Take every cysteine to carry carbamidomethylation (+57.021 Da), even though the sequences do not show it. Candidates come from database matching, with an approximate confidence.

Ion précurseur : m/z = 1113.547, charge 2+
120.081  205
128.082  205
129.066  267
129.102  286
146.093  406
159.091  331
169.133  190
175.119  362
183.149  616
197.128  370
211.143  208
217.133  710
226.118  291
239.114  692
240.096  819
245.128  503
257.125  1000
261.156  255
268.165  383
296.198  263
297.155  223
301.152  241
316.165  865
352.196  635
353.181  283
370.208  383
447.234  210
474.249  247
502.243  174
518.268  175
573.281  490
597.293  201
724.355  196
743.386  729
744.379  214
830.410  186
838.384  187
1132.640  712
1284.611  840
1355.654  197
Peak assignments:
* 120.081 = immonium F
* 129.102 = y1-H2O
* 159.091 = immonium W
* 183.149 = internal IP-CO
* 211.143 = internal IP
* 217.133 = internal PF-CO
* 226.118 = internal PQ
* 239.114 = b2-H2O
* 240.096 = b2-NH3
* 245.128 = internal PF
* 257.125 = b2
* 261.156 = y2
* 297.155 = internal PQA
* 316.165 = internal PFA
* 352.196 = b3-H2O
* 353.181 = b3-NH3
* 370.208 = b3
* 447.234 = y3
* 502.243 = internal PFAW
* 518.268 = y4
* 573.281 = internal PFAWA
* 743.386 = y6
* 830.410 = y7
* 1284.611 = y11
* 1355.654 = y12
Sequence: QQIPFAWAPGWNSPQAWNK
Conf.: confident, 99%
Competing matches: none
Elemental formula: C106H144N28O26
Calculated monoisotopic mass: 2225.0807 Da
Share of listed intensity explained: 72%
Source protein: NADH-quinone oxidoreductase (nuoG, B4EZC5)
Residues: 752-770
Protein's organism: Proteus mirabilis

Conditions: The study's record names Candida albicans and Proteus mirabilis HI4320. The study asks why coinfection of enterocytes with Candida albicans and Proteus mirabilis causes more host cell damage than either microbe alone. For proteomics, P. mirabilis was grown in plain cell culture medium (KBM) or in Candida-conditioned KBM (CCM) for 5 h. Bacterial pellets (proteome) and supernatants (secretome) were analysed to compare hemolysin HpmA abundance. Conditions of this sample: strain: HI4320; medium: KBM cell culture medium; treatment: none (unconditioned medium); time: 5 h. Enzyme used for proteolysis: trypsin. The data come from Q Exactive HF.